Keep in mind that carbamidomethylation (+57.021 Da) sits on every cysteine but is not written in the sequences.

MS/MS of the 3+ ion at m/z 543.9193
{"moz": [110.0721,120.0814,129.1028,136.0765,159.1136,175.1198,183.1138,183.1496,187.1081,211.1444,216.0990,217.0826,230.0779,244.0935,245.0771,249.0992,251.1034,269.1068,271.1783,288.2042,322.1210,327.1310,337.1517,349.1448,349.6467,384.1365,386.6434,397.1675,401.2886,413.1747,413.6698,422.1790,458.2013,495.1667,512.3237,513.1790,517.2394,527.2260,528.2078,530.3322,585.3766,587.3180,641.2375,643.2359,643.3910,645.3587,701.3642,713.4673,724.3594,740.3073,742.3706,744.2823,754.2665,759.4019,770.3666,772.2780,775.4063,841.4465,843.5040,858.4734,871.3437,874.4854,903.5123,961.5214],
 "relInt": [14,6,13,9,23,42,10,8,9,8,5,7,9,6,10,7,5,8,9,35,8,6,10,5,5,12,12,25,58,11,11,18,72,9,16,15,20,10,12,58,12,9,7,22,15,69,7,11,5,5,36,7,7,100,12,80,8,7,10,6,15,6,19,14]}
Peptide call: MQHMDEVNDELIR
Confidence: secure, 99%
Other contenders: none found
Modified residues: none | Elemental formula: C66H108N20O24S2 | Calculated monoisotopic mass: 1628.7287 Da | Error: +4.5 ppm | Share of listed intensity explained: 62% | Bonds covered: 10 of 12 | From protein: Epidermal growth factor receptor kinase substrate 8-like protein 2 (EPS8L2, Q9H6S3) | Residues whose order the peaks leave open: M1-H3
Peak assignments: 175.1198 (y1); 288.2042 (y2); 401.2886 (y3); 530.3322 (y4); 645.3587 (y5); 759.4019 (y6); 858.4734 (y7); 397.1675 (b3); 528.2078 (b4); 643.2359 (b5); 322.1210 (b5²⁺); 772.2780 (b6); 386.6434 (b6²⁺); 871.3437 (b7); 271.1783 (y2-NH3); 512.3237 (y4-H2O); 742.3706 (y6-NH3); 841.4465 (y7-NH3); 754.2665 (b6-H2O); 744.2823 (a6); 217.0826 (internal DE-CO); 230.0779 (internal ND); 245.0771 (internal DE); 269.1068 (internal HM); 384.1365 (internal HMD); 513.1790 (internal HMDE); 110.0721 (imm. H)

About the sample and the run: The sample was taken from Homo sapiens. The technique used to fragment the peptides was HCD.